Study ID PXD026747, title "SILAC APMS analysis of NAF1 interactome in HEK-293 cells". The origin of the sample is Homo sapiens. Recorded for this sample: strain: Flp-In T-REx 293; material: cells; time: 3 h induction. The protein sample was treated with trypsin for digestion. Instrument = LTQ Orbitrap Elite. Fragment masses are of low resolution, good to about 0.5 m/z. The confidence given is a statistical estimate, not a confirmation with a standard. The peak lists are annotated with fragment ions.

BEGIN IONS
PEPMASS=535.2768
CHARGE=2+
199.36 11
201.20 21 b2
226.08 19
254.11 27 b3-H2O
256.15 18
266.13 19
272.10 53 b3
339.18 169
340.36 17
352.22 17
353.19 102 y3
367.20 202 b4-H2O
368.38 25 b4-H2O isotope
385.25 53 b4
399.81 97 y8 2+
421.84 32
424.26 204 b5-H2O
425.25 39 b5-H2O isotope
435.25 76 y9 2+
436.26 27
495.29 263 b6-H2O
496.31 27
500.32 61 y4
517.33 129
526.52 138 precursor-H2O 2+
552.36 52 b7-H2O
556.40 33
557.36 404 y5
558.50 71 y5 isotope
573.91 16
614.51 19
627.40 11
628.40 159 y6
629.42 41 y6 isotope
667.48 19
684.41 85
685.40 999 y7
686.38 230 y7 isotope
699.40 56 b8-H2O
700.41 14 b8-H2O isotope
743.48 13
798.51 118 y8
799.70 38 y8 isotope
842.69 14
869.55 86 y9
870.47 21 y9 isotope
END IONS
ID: EAALGAGFSDK(+4.03) (confidence 99%)
Modifications: a SILAC label on K11
Elemental formula: C46H68[2H]4N12O17
Error: +0.1 ppm
Share of listed intensity explained: 84%
Cleavages seen: 7 of 10
Protein: Trifunctional enzyme subunit beta, mitochondrial (HADHB, P55084)
Location: 118-128
Residues whose order the peaks leave open: E1-A2, S9-K11